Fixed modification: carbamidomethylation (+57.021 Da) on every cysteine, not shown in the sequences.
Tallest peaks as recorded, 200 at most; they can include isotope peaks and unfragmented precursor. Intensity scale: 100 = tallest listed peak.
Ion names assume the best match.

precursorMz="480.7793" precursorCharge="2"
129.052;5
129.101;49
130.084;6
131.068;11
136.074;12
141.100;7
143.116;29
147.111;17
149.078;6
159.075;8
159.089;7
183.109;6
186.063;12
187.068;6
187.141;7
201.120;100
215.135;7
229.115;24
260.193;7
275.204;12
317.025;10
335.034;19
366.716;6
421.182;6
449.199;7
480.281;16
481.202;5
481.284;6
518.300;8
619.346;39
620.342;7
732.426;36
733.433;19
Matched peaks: y1-H2O (129.101); y1-NH3 (130.084); y1 (147.111); internal TG (159.075); immonium W (159.089); internal IT-CO (187.141); a2 (201.120); internal IT (215.135); b2 (229.115); y2 (275.204); y6^2 (366.716); y4 (518.300); y5 (619.346); y6 (732.426); y6 M+1 (733.433)
Top candidate: DIITGWKK (confidence 0.99)
Molecular formula: C45H73N11O12 | Theoretical neutral mass: 959.5440 Da | Mass error: +0.0 ppm | Explained intensity: 66% | Measured neutral mass: 959.544 Da | Order taken from the database: D1-I2, G5-W6

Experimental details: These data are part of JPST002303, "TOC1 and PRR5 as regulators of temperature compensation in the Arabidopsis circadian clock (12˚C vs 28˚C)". Species of origin: Arabidopsis thaliana. The proteins were cleaved with trypsin. Instrument: Orbitrap Exploris 480 (fragmentation by HCD).